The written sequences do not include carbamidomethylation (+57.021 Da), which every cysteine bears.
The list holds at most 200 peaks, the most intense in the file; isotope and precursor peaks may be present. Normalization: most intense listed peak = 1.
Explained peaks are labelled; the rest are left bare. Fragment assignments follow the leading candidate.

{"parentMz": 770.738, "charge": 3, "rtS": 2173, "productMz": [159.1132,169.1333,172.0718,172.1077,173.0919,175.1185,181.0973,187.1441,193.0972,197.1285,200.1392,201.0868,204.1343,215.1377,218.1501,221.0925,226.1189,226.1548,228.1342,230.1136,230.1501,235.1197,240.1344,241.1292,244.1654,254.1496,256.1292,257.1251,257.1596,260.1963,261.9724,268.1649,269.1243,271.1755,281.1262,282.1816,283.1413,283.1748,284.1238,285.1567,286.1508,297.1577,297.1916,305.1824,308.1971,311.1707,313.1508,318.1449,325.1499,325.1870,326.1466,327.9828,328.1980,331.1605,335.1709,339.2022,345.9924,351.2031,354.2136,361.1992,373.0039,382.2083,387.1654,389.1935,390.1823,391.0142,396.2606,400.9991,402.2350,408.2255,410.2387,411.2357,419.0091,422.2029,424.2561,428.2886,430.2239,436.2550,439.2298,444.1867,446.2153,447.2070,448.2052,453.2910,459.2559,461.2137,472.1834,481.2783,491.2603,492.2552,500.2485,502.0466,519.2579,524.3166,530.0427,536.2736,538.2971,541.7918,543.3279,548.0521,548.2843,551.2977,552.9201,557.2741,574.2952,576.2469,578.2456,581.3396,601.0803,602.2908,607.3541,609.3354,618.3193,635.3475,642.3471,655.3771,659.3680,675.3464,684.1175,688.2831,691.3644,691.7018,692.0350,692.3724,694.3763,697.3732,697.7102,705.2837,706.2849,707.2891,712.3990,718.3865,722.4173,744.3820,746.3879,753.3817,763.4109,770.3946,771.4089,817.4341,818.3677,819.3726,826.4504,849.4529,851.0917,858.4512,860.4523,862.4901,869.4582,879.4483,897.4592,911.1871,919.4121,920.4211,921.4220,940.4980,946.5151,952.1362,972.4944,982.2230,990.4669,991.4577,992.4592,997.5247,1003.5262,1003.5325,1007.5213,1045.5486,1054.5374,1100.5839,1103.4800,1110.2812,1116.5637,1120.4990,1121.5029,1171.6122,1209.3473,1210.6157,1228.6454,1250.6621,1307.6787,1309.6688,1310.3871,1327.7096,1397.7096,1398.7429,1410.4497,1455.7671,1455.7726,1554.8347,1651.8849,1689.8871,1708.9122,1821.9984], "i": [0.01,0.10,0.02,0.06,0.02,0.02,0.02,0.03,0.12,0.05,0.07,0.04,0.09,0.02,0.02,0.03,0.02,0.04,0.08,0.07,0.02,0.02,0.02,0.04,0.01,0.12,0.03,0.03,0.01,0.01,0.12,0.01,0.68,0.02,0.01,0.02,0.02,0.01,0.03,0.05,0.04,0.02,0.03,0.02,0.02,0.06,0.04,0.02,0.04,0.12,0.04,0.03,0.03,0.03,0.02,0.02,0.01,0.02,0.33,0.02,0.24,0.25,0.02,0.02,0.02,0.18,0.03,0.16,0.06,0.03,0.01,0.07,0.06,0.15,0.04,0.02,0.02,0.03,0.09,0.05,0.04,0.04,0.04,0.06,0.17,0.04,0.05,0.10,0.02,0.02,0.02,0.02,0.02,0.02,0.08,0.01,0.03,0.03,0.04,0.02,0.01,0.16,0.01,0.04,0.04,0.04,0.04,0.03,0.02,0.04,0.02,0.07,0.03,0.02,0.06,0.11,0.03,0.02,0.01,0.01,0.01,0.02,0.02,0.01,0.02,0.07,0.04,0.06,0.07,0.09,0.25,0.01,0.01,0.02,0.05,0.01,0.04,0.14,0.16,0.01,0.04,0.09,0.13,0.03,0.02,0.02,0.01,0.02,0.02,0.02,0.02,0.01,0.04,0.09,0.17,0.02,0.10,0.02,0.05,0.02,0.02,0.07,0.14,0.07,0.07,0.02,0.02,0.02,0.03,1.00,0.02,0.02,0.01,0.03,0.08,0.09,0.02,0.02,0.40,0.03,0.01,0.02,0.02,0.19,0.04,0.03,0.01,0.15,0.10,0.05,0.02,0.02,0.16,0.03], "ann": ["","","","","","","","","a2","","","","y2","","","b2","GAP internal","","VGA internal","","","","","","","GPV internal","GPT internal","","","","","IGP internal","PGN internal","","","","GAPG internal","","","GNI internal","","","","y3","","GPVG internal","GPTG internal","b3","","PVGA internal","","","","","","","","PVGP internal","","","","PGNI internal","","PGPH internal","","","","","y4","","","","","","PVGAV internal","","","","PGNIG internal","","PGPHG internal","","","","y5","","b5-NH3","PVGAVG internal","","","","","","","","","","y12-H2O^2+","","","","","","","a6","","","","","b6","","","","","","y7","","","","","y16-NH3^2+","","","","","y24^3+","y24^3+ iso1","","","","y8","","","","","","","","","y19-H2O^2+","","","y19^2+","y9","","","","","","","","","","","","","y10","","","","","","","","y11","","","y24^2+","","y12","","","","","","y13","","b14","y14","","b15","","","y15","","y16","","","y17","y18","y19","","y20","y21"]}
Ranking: {"GYPGNIGPVGAVGAPGPHGPVGPTGK": "99%"}
Modifications: none
Molecular formula: C104H160N30O30
Theoretical neutral mass: 2309.1917 Da
Intensity explained: 47%
Cleavages seen: 21 of 25
From protein: Collagen alpha-2(I) chain (COL1A2, O46392)
Residues: 949-974
Taxon: Canis lupus

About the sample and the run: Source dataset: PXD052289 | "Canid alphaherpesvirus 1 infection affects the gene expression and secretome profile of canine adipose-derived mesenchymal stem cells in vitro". Species: Canis lupus familiaris. Experimental condition: material: secretome (conditioned medium) of adipose-derived mesenchymal stem cells; medium: DMEM low glucose. Digest: trypsin. Note that the instrument was Q Exactive Plus.